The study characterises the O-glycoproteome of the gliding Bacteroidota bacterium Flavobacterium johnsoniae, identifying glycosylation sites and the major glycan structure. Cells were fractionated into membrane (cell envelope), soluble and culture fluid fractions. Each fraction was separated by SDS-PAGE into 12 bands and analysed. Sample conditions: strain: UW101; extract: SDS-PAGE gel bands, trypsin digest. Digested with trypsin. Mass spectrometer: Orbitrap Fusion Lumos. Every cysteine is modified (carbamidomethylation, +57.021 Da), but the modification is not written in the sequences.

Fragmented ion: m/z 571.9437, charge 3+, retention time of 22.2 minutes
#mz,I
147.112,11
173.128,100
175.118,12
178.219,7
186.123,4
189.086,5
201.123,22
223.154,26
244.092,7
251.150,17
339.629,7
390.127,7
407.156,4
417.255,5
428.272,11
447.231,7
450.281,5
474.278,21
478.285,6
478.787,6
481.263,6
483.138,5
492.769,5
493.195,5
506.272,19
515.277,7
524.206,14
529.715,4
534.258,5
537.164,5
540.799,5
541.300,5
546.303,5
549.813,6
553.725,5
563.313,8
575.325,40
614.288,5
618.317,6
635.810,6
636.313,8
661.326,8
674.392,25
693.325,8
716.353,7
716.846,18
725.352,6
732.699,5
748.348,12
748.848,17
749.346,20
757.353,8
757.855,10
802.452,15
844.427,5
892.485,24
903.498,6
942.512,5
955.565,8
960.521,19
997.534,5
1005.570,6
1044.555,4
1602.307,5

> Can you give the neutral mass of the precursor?
1712.809 Da, from (m/z − 1.00728) × 3.

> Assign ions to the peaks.
- y1, 147.112
- y4, 417.255
- y5, 474.278
- y6, 575.325
- y7, 674.392
- y8, 802.452
- y9, 903.498
- y10, 960.521
- y12 2+, 635.810
- y13 2+, 693.325
- y14 2+, 757.353
- b2, 201.123
- y10-H2O, 942.512
- y13-CH4SO 2+, 661.326
- y14-CH4SO 2+, 725.352
- y14-H2O 2+, 748.348
- y14-NH3 2+, 748.848
- a2, 173.128
- QD internal, 244.092
- QDY internal, 407.156
- y12 2+ 13C, 636.313
- y14-NH3 2+ 13C, 749.346
- y14 2+ 13C, 757.855

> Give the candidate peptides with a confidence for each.
TVQDYM(ox)GTQVTGGGRK (prob. 0.99)